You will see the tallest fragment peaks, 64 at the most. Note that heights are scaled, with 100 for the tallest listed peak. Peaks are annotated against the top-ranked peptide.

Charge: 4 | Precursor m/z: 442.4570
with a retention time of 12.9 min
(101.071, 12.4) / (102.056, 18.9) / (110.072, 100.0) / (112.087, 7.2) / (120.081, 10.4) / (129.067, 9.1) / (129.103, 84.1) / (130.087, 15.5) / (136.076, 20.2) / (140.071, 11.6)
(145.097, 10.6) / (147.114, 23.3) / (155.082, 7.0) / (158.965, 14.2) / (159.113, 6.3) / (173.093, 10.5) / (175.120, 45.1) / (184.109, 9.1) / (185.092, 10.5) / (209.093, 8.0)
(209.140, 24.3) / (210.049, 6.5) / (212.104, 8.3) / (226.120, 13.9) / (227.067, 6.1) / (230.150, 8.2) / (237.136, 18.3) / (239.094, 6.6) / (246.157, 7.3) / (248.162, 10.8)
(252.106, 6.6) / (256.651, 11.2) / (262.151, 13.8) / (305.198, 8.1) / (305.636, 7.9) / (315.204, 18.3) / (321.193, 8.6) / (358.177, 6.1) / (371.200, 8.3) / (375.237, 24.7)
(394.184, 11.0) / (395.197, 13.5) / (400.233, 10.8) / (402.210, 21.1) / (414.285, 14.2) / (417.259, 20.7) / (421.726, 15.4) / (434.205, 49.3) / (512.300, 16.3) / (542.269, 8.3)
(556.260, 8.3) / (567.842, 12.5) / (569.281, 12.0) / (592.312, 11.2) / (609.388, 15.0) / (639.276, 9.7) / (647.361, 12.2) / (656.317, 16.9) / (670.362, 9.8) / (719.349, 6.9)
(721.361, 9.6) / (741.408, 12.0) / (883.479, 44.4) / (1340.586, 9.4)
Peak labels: y1+ +R 175.120, y2+ +S 262.151, y3+ +L 375.237, y4+ +H 512.300, y4++ 256.651, y6+ +GT 670.362, y7+ +A 741.408, y7++ 371.200, y8++ +T 421.726, b3+ +DKN 358.177, b5++ +HD 305.636, b2-H2O+ 226.120, Imm-E 102.056, Imm-H 110.072, Imm-R-NH3 112.087
Interpretation: DKNHDDEATAGTHLSR
Estimated probability: 99%
Modified residues: none | Chemical formula: C70H111N25O29 | Precursor mass error: +0.5 ppm | Matched intensity: 30% | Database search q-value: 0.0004 | Order taken from the database: D1-N3, H4-D5, D6-A8, G11-T12

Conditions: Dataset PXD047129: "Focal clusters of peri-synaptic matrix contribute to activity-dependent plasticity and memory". The origin of the sample is Mus musculus. Proteins were proteolysed with trypsin. The experiment used Q Exactive HF as its mass spectrometer.